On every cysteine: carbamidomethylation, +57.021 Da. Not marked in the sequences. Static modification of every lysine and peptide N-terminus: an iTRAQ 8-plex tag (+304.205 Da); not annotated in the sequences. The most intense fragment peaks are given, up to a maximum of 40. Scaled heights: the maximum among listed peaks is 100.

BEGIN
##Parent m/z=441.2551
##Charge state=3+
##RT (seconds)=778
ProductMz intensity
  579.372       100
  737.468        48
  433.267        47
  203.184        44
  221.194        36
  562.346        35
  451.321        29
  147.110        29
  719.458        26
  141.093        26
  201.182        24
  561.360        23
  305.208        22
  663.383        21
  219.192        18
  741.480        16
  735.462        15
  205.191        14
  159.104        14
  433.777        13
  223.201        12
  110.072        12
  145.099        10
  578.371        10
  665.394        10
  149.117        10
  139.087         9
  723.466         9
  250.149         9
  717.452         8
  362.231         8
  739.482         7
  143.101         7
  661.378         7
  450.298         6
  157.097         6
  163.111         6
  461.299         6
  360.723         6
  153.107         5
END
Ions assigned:
451.321 → y1
579.372 → y3
362.231 → b1
250.149 → b2++
562.346 → y3-NH3
661.378 → parent++
110.072 → imm. H
Candidate sequences:
- GHM[Oxidation]PAGK, probability 0.90
Explained intensity: 26% | Cleavages seen: 4 of 6 | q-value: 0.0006 | Protein: Putative arylsulfatase D (C7M84_017042, A0A423SL65) | Position in protein: 72-78 | Measured neutral mass: 1320.743 Da | Order taken from the database: M3-P4, A5-G6

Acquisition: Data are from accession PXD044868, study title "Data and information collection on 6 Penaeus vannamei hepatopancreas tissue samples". The sample was sourced from Penaeus vannamei. Conditions of this sample: material: hepatopancreas; treatment: white spot syndrome virus infection; time: 12 h post infection. Protein cleavage by trypsin. Acquisition instrument: Q Exactive HF.